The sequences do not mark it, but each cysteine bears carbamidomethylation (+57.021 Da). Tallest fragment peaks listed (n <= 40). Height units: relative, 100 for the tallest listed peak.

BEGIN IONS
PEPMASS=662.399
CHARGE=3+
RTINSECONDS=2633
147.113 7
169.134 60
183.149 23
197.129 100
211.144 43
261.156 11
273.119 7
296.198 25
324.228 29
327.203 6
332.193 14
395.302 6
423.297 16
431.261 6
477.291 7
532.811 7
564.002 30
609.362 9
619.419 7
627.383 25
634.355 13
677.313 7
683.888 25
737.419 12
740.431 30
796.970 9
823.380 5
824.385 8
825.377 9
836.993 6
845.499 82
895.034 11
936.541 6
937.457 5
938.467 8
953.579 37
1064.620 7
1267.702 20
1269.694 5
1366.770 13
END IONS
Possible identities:
  VPVPLIVGEQPTKPVVANK: 99%
Formula: C92H157N23O25
Explained intensity: 90%
Protein: Der GTPase-activating protein YihI (yihI, Q7N9T4)
Taxon: Photorhabdus laumondii
Precursor neutral mass: 1984.175 Da
Residues whose order the peaks leave open: V1-P2, G8-Q10, P11-K13, P14-V15
Fragment annotation:
y1	147.113
a2	169.134
internal PL-CO	183.149
b2	197.129
internal PL	211.144
y2	261.156
b3	296.198
internal PLI	324.228
internal PTK	327.203
y3	332.193
internal VPLI	423.297
y4	431.261
y9++	477.291
y10-NH3++	532.811
y16+++	564.002
internal PLIVGE	609.362
b6	619.419
y6	627.383
y12++	634.355
y13++	683.888
y14++	740.431
y15++	796.970
y16-NH3++	836.993
y16++	845.499
y17++	895.034
y9	953.579
y10-NH3	1064.620
y12	1267.702
y13	1366.770

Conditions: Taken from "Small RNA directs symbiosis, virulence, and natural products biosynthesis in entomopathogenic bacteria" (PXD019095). The sample originates from Photorhabdus laumondii. Protein cleavage by trypsin. The peptides were measured on Q Exactive.